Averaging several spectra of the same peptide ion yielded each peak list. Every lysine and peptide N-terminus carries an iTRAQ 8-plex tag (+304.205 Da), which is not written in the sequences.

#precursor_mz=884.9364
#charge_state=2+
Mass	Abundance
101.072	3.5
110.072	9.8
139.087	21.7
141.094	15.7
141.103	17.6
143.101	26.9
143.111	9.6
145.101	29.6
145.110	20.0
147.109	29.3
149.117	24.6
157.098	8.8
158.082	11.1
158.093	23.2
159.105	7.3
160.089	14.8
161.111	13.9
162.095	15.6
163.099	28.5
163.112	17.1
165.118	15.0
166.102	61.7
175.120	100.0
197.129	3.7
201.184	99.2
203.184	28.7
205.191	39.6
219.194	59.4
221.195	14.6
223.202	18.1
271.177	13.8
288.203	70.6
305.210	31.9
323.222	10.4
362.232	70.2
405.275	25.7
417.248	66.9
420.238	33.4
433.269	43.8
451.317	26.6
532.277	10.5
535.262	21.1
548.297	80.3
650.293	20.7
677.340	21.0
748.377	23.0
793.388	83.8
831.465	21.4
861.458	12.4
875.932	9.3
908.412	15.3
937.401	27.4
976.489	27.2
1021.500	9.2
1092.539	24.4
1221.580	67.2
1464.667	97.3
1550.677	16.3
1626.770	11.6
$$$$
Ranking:
- GAN[+0.9840]EAIDFNDELR (confidence 0.99)
Modified residues: deamidation on N3 | Calculated monoisotopic mass: 1767.8582 Da | Matched intensity: 52% | Species: Escherichia coli | Order taken from the database: F8-N9
Fragment assignments: 158.09 y1-17, 175.12 y1, 271.18 y2-17, 288.20 y2, 305.21 tag ion, 362.23 b1, 405.28 a2, 417.25 y3, 433.27 b2, 532.28 y4, 548.30 b3, 677.34 b4, 748.38 b5, 793.39 y6, 861.46 b6, 875.93 precursor-18^2, 908.41 y7, 976.49 b7, 1021.50 y8, 1092.54 y9, 1221.58 y10, 1464.67 b11-17

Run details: Biological source: Escherichia coli. The data were collected using HCD fragmentation.